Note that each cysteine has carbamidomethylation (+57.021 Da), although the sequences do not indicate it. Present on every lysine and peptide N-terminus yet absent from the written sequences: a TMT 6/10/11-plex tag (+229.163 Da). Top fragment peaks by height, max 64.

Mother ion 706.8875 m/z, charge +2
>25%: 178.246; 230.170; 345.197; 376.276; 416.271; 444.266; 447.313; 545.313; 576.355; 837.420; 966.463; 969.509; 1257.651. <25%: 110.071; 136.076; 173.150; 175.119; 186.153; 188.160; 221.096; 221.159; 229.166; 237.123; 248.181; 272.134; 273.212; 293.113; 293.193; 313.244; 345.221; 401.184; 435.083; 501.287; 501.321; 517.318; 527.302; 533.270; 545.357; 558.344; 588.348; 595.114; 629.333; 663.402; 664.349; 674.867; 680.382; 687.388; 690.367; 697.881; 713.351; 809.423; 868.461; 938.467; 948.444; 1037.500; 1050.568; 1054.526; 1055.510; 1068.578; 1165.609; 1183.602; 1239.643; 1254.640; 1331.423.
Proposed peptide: DVTYEEAK
Estimated confidence: 0.99
Formula: C57[13C]8H103N11[15N]2O21
Calculated mass: 1411.7601 Da
Mass error: +0.3 ppm
Intensity explained: 72%
Backbone bonds with an ion: 6 of 7
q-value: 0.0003
Labelled peaks:
ion	m/z
y1	376.28
y2	447.31
y3	576.36
y5	868.46
y6	969.51
y7	1068.58
b1	345.20
b2	444.27
b3	545.31
b5	837.42
b6	966.46
b7	1037.50
y3-H2O	558.34
y4-H2O	687.39
y7-H2O	1050.57
b3-H2O	527.30
b4-H2O	690.37
b6-H2O	948.44
a2	416.27
a3	517.32
a5	809.42
a6	938.47
parent-H2O++	697.88
YE internal	293.11
imm Y	136.08
intact tag	230.17

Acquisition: Sample origin: Homo sapiens. The study measures time-resolved protein secretion of the hepatocyte cell lines HepG2 and HepaRG after acute-phase stimulation with IL1b or IL6, using short serum-free collection windows over several days. It also tests ADAM and matrix metalloprotease inhibitors, such as TAPI-0, for their effect on cell surface shedding. Samples were multiplexed with TMT labels. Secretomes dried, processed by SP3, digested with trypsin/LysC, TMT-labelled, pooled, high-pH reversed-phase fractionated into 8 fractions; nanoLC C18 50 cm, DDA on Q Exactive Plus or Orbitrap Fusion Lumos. Sample details: material: secretome (cell culture supernatant). The peptides come from proteins digested with trypsin.